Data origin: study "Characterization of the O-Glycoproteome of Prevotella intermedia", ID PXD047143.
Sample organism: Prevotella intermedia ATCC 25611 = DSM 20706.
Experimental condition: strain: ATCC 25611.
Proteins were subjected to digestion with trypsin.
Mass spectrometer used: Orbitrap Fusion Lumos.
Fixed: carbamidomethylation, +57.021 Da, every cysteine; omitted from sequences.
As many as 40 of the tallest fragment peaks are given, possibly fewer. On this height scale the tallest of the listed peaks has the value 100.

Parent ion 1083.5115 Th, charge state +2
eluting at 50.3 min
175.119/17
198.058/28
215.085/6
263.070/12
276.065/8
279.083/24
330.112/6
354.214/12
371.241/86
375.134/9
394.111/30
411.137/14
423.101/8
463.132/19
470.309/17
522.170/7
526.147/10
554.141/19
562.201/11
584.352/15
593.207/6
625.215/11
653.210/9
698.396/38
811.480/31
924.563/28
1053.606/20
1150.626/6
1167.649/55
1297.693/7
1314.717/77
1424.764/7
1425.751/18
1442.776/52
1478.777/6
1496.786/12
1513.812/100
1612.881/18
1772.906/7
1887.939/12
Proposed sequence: MM(+15.99)DCVAQFNELLNNVPVR
Confidence: 65%
Close rivals: M(+15.99)MDCVAQFNELLNNVPVR, probability 35%
Precursor neutral mass: 2165.008 Da
Ions assigned (top candidate): 1513.812 = y13; 371.241 = y3; 1314.717 = y11; 1167.649 = y10; 1442.776 = y12; 698.396 = y6; 811.480 = y7; 394.111 = b3; 924.563 = y8; 279.083 = b2; 1053.606 = y9; 554.141 = b4; 1612.881 = y14; 1425.751 = y12-17; 175.119 = y1; 470.309 = y4; 584.352 = y5; 1496.786 = y13-17; 1887.939 = y16; 263.070 = M(+15.99)D internal; 354.214 = y3-17; 625.215 = a5; 526.147 = a4; 653.210 = b5; 375.134 = DCV internal; 423.101 = M(+15.99)DC internal; 276.065 = DC internal; 1772.906 = y15; 522.170 = M(+15.99)DCV internal; 1297.693 = y11-17; 1424.764 = y12-18; 215.085 = b2-64; 1150.626 = y10-17; 330.112 = b3-64